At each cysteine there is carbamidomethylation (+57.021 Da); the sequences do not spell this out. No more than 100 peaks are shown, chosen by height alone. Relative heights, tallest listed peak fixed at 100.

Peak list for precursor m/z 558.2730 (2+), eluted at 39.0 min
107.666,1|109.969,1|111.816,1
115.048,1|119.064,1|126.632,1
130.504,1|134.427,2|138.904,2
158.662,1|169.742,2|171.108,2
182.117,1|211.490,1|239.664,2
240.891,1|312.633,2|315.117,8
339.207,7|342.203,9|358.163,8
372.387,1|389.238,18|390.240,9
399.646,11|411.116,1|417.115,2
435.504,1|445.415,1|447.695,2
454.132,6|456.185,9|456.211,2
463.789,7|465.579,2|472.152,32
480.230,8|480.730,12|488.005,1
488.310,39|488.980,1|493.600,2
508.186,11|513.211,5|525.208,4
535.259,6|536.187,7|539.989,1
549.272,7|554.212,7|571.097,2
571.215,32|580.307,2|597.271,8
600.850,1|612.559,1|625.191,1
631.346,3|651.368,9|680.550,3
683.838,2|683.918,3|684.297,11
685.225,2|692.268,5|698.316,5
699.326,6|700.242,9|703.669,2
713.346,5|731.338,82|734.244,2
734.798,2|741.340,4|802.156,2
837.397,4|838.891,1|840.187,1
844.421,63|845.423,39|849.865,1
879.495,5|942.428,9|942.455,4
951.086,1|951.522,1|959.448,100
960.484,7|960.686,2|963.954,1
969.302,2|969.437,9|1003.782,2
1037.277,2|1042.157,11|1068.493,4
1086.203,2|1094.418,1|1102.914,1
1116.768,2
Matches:
#1 GVDLY[Phospho]VLEK (prob. 99%)
Mods: phosphorylation on Y5 | Chemical formula: C48H79N10O18P | Monoisotopic mass: 1114.5311 Da | Error: +0.3 ppm | Bonds covered: 6 of 8 | Species: Homo sapiens | Observed mass: 1114.531 Da
Peak labels: 342.203 (internal VLE), 389.238 (y(3)), 390.240 (y(3) 13C), 480.230 (y(7)^2), 488.310 (y(4)), 549.272 (parent-H2O^2), 571.215 (internal VDLY[Phospho]), 731.338 (y(5)), 844.421 (y(6)), 845.423 (y(6) 13C), 942.428 (y(7)-NH3), 959.448 (y(7)), 969.437 (b(8))

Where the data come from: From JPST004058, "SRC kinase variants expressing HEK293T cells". Taxonomy: Homo sapiens. The sample: strain: HEK293T; material: cell lysate; extract: TiO2 phosphopeptide enrichment. Proteolytic enzyme: trypsin.